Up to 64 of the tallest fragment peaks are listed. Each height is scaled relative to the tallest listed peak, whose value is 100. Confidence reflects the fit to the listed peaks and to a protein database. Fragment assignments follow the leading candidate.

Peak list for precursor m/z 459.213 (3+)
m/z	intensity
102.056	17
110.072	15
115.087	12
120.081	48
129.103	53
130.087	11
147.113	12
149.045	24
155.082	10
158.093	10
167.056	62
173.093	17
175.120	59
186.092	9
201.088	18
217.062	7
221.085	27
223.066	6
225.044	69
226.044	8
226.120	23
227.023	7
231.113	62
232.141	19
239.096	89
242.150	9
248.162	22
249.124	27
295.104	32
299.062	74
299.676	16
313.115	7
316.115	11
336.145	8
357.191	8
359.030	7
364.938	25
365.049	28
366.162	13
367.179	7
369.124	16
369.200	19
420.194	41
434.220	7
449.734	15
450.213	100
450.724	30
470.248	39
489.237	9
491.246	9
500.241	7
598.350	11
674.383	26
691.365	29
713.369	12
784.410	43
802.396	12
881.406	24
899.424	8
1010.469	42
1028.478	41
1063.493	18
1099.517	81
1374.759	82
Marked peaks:
1099.517 → y10
175.120 → y1
120.081 → Imm-F
784.410 → y7
1010.469 → y9-H2O
1028.478 → y9
470.248 → y4
249.124 → a2
232.141 → y2
369.200 → y3
102.056 → a1
299.676 → y5^2
110.072 → Imm-H
713.369 → y6
598.350 → y5
316.115 → internal-AEN(deam)
158.093 → y1-NH3
357.191 → y6^2
367.179 → y10^3
Rank 1: EFAEN(deam)ADKTHGR - firm
Mods: deamidation on N5
Chemical formula: C57H86N18O22
Calculated monoisotopic mass: 1374.6164 Da
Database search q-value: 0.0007
Residues whose order the peaks leave open: E1-F2, E4-N5

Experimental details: Species of origin: Enterobacter cloacae. The sample: strain: ATCC 23355; material: cell lysate; extract: streptavidin enrichment of click-labelled proteins. Cleaved with trypsin. Data were collected on Q Exactive Plus. Fragment peaks have been charge-reduced to 1+ wherever their charge could be determined.